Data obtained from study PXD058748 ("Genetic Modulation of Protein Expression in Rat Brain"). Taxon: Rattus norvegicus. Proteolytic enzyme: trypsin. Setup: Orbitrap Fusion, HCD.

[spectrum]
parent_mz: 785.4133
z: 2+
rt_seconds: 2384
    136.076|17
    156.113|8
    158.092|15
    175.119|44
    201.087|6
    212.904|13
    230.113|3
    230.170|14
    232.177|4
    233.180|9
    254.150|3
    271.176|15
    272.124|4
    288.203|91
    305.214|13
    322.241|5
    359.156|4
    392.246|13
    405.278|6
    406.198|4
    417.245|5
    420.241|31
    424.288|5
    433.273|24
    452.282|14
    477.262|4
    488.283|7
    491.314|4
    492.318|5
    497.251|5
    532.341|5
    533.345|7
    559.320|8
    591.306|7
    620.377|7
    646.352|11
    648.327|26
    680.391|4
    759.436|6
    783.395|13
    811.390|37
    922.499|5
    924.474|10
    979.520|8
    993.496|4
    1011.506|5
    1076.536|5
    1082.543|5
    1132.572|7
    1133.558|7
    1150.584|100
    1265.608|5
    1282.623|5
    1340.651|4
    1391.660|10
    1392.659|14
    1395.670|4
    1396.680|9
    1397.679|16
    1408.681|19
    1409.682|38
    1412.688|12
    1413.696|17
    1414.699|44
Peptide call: [+304.2071]-DGNGYISAAELR
Confidence in the match: very high
Modified residues: a TMTpro tag on the N-terminus
Theoretical neutral mass: 1568.8119 Da
Error: +0.1 ppm
Intensity explained: 62%
Backbone bonds with an ion: 11 of 11
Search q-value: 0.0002
Residues whose order the peaks leave open: none
Assigned peaks:
ion	m/z
immonium Y	136.076
y1-17	158.092
y1	175.119
internal AE	201.087
internal SAA	230.113
y2-17	271.176
internal AAE	272.124
y2	288.203
intact tag	305.214
internal SAAE	359.156
a1	392.246
y3	417.245
b1	420.241
b2	477.262
y4	488.283
y5	559.320
b3	591.306
y6	646.352
b4	648.327
y7	759.436
a5	783.395
b5	811.390
y8	922.499
b6	924.474
y9	979.520
b7-18	993.496
b7	1011.506
y10-17	1076.536
b8	1082.543
y11-18	1132.572
y11-17	1133.558
y11	1150.584
b10	1282.623